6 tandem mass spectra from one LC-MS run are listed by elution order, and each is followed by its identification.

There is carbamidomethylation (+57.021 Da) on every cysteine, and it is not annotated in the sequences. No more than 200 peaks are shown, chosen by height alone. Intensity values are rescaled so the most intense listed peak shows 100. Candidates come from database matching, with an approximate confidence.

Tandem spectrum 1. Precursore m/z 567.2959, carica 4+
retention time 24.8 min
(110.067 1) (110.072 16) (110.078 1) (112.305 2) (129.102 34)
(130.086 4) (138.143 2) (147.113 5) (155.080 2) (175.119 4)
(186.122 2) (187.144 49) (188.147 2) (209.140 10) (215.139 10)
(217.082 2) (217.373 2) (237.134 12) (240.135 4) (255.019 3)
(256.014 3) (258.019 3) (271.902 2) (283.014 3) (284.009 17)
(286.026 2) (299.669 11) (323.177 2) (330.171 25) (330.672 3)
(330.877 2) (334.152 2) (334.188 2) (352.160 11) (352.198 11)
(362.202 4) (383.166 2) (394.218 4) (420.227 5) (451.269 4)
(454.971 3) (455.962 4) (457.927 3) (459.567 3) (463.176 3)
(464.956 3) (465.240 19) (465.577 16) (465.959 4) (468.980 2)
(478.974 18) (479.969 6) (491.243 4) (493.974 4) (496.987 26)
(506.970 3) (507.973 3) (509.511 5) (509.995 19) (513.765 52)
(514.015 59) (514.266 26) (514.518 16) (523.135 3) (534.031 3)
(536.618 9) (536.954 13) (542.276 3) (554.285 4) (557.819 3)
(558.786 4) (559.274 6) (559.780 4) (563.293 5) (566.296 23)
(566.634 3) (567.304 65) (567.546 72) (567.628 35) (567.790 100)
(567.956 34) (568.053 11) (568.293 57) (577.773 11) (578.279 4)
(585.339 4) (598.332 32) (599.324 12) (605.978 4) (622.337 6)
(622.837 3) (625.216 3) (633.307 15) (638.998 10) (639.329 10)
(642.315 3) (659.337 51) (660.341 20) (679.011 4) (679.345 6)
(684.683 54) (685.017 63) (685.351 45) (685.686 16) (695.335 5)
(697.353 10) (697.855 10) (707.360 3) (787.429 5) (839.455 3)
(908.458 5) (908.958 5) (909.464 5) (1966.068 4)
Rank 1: TIHVDEAEKEAQKKPAESQK (prob. 99%)
Precursor error: -2.5 ppm
Intensity explained: 46%
Backbone bonds with an ion: 12 of 19
Ion assignments: 147.113 y1+ | 362.202 y3+ | 491.243 y4+ | 659.337 y6+ | 330.171 y6++ | 787.429 y7+ | 394.218 y7++ | 557.819 y10++ | 622.337 y11++ | 457.927 y12+++ | 908.458 y16++ | 605.978 y16+++ | 638.998 y17+++ | 684.683 y18+++ | 513.765 y18++++ | 215.139 b2+ | 352.198 b3+ | 451.269 b4+ | 695.335 b6+ | 536.618 b14+++ | 707.360 b19+++ | 129.102 y1-H2O+ | 130.086 y1-NH3+ | 642.315 y6-NH3+ | 334.188 b3-H2O+ | 187.144 a2+ | 352.160 int HVD | 110.072 imm. H | 188.147 a2+ 13C | 330.672 y6++ 13C | 514.015 y18++++ 13C | 514.266 y18++++ 13C2 | 514.518 y18++++ 13C3 | 536.954 b14+++ 13C | 622.837 y11++ 13C | 639.329 y17+++ 13C | 660.341 y6+ 13C | 685.017 y18+++ 13C | 685.351 y18+++ 13C2 | 685.686 y18+++ 13C3 | 908.958 y16++ 13C | 909.464 y16++ 13C2

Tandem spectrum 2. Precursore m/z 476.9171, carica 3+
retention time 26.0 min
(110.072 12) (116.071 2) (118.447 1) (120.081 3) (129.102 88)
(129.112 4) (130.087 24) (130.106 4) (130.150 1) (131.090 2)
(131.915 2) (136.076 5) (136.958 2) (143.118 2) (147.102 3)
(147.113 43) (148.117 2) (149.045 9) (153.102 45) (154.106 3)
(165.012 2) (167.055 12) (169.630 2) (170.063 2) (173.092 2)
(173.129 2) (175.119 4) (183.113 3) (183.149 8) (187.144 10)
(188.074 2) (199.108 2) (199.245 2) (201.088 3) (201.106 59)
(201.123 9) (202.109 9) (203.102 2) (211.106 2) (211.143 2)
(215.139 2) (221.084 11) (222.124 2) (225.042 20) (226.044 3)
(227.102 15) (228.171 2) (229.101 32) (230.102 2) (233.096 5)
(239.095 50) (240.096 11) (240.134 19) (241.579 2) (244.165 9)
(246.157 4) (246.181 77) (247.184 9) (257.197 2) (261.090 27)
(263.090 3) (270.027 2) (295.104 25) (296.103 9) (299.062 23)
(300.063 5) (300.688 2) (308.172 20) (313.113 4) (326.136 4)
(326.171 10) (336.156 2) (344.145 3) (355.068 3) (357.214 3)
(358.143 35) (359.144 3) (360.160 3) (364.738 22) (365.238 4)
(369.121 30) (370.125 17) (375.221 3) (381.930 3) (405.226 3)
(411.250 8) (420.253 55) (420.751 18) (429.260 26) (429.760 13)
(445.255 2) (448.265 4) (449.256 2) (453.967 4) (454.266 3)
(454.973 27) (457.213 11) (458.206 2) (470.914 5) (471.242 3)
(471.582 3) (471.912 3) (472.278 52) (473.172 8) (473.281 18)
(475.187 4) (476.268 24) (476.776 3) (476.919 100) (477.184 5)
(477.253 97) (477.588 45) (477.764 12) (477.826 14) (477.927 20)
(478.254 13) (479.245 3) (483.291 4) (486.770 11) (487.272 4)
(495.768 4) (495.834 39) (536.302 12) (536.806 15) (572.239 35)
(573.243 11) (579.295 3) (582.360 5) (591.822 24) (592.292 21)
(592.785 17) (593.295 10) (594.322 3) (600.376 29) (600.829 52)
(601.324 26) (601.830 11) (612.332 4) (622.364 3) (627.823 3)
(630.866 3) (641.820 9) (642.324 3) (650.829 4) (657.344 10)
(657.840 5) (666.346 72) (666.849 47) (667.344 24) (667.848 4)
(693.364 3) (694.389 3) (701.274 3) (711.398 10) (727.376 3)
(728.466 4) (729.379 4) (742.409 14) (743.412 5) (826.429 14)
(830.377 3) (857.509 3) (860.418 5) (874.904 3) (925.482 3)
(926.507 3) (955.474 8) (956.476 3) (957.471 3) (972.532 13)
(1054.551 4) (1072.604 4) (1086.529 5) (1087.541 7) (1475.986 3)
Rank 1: PMEVDEKKPEVK (prob. 99%)
Precursor error: -2.5 ppm
Intensity explained: 63%
Backbone bonds with an ion: 11 of 11
Ion assignments: 147.113 y1+ | 246.181 y2+ | 375.221 y3+ | 472.278 y4+ | 600.376 y5+ | 300.688 y5++ | 728.466 y6+ | 364.738 y6++ | 857.509 y7+ | 429.260 y7++ | 972.532 y8+ | 486.770 y8++ | 536.302 y9++ | 600.829 y10++ | 666.346 y11++ | 229.101 b2+ | 358.143 b3+ | 457.213 b4+ | 572.239 b5+ | 701.274 b6+ | 479.245 b8++ | 592.292 b10++ | 641.820 b11++ | 129.102 y1-H2O+ | 130.087 y1-NH3+ | 228.171 y2-H2O+ | 357.214 y3-H2O+ | 454.266 y4-H2O+ | 582.360 y5-H2O+ | 420.253 y7-H2O++ | 591.822 y10-H2O++ | 657.344 y11-H2O++ | 201.106 a2+ | 470.914 prec-H2O+++ | 471.242 prec-NH3+++ | 476.919 prec+++ | 199.108 int PE-CO | 227.102 int PE | 233.096 int ME-CO | 257.197 int KK | 261.090 int ME | 326.136 int EVD-H2O | 326.171 int PEV | 344.145 int EVD | 360.160 int MEV | 475.187 int MEVD | 483.291 int EKKP | 130.106 y1-H2O+ 13C | 131.090 y1-NH3+ 13C | 148.117 y1+ 13C | 202.109 a2+ 13C | 230.102 b2+ 13C | 247.184 y2+ 13C | 359.144 b3+ 13C | 365.238 y6++ 13C | 420.751 y7-H2O++ 13C | 429.760 y7++ 13C | 473.281 y4+ 13C | 477.253 prec+++ 13C | 477.588 prec+++ 13C2 | 477.927 prec+++ 13C3 | 487.272 y8++ 13C | 536.806 y9++ 13C | 573.243 b5+ 13C | 642.324 b11++ 13C | 666.849 y11++ 13C | 667.344 y11++ 13C2 | 667.848 y11++ 13C3

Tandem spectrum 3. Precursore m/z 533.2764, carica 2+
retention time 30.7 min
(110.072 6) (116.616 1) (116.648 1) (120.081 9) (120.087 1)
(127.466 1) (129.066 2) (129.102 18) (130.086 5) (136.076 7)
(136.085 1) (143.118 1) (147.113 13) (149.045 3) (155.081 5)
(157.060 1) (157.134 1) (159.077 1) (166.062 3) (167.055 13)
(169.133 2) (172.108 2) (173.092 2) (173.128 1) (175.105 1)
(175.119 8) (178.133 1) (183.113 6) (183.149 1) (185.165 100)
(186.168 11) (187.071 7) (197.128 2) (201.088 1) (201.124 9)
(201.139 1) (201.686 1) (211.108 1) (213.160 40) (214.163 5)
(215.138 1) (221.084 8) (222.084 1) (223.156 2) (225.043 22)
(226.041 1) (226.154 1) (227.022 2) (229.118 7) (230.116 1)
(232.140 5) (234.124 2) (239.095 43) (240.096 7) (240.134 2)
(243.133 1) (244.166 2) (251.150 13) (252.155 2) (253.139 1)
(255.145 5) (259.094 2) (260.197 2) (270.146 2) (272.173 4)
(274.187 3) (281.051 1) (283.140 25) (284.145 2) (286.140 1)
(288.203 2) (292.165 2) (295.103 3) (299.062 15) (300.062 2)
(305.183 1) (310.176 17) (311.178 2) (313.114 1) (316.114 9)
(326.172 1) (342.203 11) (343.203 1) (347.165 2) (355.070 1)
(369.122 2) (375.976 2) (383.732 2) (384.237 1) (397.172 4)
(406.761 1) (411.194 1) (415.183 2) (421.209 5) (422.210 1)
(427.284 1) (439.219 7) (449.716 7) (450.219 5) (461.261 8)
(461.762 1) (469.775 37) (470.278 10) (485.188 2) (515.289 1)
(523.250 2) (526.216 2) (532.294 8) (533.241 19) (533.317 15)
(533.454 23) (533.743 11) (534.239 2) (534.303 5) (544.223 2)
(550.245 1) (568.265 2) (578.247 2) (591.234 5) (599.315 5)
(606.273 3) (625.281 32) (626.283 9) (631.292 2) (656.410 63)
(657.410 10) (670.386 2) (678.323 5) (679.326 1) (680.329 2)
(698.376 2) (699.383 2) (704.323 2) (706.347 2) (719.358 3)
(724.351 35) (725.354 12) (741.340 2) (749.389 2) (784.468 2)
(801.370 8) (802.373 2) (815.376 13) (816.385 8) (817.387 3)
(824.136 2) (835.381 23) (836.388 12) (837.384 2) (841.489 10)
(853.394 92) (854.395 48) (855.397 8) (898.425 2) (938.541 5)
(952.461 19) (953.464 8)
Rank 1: LVEVGEEYK (prob. 99%)
Precursor error: -0.7 ppm
Intensity explained: 49%
Backbone bonds with an ion: 8 of 8
Ion assignments: 147.113 y1+ | 310.176 y2+ | 439.219 y3+ | 568.265 y4+ | 625.281 y5+ | 724.351 y6+ | 853.394 y7+ | 952.461 y8+ | 213.160 b2+ | 342.203 b3+ | 129.102 y1-H2O+ | 130.086 y1-NH3+ | 292.165 y2-H2O+ | 421.209 y3-H2O+ | 550.245 y4-H2O+ | 706.347 y6-H2O+ | 835.381 y7-H2O+ | 185.165 a2+ | 159.077 int GE-CO | 187.071 int GE | 201.124 int VE-CO | 211.108 int VE-H2O | 229.118 int VE | 259.094 int EE | 286.140 int EVG | 316.114 int GEE | 415.183 int EVGE | 136.076 imm. Y | 186.168 a2+ 13C | 214.163 b2+ 13C | 311.178 y2+ 13C | 343.203 b3+ 13C | 422.210 y3-H2O+ 13C | 626.283 y5+ 13C | 725.354 y6+ 13C | 836.388 y7-H2O+ 13C | 854.395 y7+ 13C | 855.397 y7+ 13C2 | 953.464 y8+ 13C

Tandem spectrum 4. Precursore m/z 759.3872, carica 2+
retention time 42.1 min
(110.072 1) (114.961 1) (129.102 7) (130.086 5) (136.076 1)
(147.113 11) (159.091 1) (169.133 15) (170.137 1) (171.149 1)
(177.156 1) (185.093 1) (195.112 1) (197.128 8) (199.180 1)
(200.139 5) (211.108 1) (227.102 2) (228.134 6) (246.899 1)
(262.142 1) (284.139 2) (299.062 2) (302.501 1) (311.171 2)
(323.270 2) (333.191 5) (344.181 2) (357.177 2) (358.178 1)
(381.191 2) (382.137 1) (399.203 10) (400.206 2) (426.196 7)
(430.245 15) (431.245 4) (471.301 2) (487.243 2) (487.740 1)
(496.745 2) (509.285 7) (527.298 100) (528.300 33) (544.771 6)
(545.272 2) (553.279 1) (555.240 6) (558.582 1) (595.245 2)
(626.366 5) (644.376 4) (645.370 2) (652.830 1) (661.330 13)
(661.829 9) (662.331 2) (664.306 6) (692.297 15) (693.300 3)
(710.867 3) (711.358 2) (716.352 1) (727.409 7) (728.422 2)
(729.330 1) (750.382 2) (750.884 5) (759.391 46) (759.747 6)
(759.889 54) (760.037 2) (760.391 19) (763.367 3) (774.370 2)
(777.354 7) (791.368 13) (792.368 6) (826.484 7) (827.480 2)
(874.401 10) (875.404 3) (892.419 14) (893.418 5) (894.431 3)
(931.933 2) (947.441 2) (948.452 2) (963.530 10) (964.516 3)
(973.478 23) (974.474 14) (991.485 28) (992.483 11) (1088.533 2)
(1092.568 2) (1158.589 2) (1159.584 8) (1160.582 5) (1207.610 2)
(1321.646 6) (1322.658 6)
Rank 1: PVNDEHVTVPPWK (prob. 99%)
Precursor error: -5.0 ppm
Intensity explained: 84%
Backbone bonds with an ion: 12 of 12
Ion assignments: 147.113 y1+ | 333.191 y2+ | 430.245 y3+ | 527.298 y4+ | 626.366 y5+ | 727.409 y6+ | 826.484 y7+ | 963.530 y8+ | 1092.568 y9+ | 1207.610 y10+ | 1321.646 y11+ | 661.330 y11++ | 710.867 y12++ | 197.128 b2+ | 311.171 b3+ | 426.196 b4+ | 555.240 b5+ | 692.297 b6+ | 791.368 b7+ | 892.419 b8+ | 991.485 b9+ | 1088.533 b10+ | 544.771 b10++ | 129.102 y1-H2O+ | 130.086 y1-NH3+ | 509.285 y4-H2O+ | 874.401 b8-H2O+ | 973.478 b9-H2O+ | 487.243 b9-H2O++ | 169.133 a2+ | 664.306 a6+ | 763.367 a7+ | 750.382 prec-H2O++ | 750.884 prec-NH3++ | 759.391 prec++ | 195.112 int PP | 284.139 int PW | 381.191 int PPW | 382.137 int DEH | 110.072 imm. H | 159.091 imm. W | 170.137 a2+ 13C | 431.245 y3+ 13C | 528.300 y4+ 13C | 545.272 b10++ 13C | 661.829 y11++ 13C | 662.331 y11++ 13C2 | 693.300 b6+ 13C | 759.889 prec++ 13C | 760.391 prec++ 13C2 | 792.368 b7+ 13C | 827.480 y7+ 13C | 875.404 b8-H2O+ 13C | 893.418 b8+ 13C | 974.474 b9-H2O+ 13C | 992.483 b9+ 13C | 1322.658 y11+ 13C

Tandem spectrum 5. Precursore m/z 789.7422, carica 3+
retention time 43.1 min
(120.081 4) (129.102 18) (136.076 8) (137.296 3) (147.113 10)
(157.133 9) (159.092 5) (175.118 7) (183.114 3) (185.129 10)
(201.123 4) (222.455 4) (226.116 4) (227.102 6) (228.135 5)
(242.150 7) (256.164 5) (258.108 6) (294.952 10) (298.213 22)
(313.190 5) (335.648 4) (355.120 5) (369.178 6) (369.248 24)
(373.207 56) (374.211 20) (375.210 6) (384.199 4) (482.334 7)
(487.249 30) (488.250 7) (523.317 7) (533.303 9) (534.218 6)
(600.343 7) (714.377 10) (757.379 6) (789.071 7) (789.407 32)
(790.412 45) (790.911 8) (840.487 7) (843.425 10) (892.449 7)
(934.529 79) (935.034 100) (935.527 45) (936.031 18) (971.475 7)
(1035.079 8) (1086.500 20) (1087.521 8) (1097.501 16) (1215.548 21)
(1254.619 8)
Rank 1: ALLALQQTALQEDQENINPEK as its M+1 isotope (prob. 90%)
Intensity explained: 39%
Backbone bonds with an ion: 12 of 20
Ion assignments: 147.113 y1+ | 373.207 y3+ | 487.249 y4+ | 714.377 y6+ | 843.425 y7+ | 971.475 y8+ | 1086.500 y9+ | 1215.548 y10+ | 185.129 b2+ | 298.213 b3+ | 369.248 b4+ | 482.334 b5+ | 129.102 y1-H2O+ | 157.133 a2+ | 789.407 prec+++ | 374.211 y3+ 13C | 488.250 y4+ 13C

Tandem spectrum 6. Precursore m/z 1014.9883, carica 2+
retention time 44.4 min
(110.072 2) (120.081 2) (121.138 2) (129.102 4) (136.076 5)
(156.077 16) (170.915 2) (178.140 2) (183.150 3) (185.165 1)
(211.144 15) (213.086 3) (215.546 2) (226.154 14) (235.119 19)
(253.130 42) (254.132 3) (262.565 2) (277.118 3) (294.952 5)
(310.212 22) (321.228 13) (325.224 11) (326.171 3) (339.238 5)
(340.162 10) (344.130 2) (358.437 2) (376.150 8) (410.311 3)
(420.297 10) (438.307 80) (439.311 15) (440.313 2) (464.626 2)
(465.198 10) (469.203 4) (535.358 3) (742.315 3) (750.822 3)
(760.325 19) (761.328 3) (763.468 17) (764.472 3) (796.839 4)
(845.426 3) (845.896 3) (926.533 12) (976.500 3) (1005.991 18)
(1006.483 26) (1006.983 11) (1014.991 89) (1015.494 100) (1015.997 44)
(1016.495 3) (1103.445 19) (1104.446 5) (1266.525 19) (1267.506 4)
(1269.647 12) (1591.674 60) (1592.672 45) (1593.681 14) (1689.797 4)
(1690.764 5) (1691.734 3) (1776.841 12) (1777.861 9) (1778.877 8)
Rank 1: KPLVPLDYPMDGSFESPH (prob. 99%)
Precursor error: -2.1 ppm
Intensity explained: 88%
Backbone bonds with an ion: 11 of 17
Ion assignments: 156.077 y1+ | 253.130 y2+ | 340.162 y3+ | 469.203 y4+ | 760.325 y7+ | 1103.445 y10+ | 1591.674 y14+ | 226.154 b2+ | 339.238 b3+ | 438.307 b4+ | 535.358 b5+ | 763.468 b7+ | 926.533 b8+ | 1269.647 b11+ | 1689.797 b15+ | 1776.841 b16+ | 235.119 y2-H2O+ | 742.315 y7-H2O+ | 321.228 b3-H2O+ | 420.297 b4-H2O+ | 410.311 a4+ | 1005.991 prec-H2O++ | 1006.483 prec-NH3++ | 1014.991 prec++ | 183.150 int PL-CO | 211.144 int PL | 277.118 int FE | 310.212 int PLV | 326.171 int PLD | 344.130 int PMD | 376.150 int DYP | 110.072 imm. H | 120.081 imm. F | 136.076 imm. Y | 254.132 y2+ 13C | 439.311 b4+ 13C | 440.313 b4+ 13C2 | 761.328 y7+ 13C | 764.472 b7+ 13C | 1006.983 prec-NH3++ 13C | 1015.494 prec++ 13C | 1015.997 prec++ 13C2 | 1016.495 prec++ 13C3 | 1104.446 y10+ 13C | 1592.672 y14+ 13C | 1593.681 y14+ 13C2

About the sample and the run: Taxonomy: Homo sapiens. Precursor fragmentation: HCD.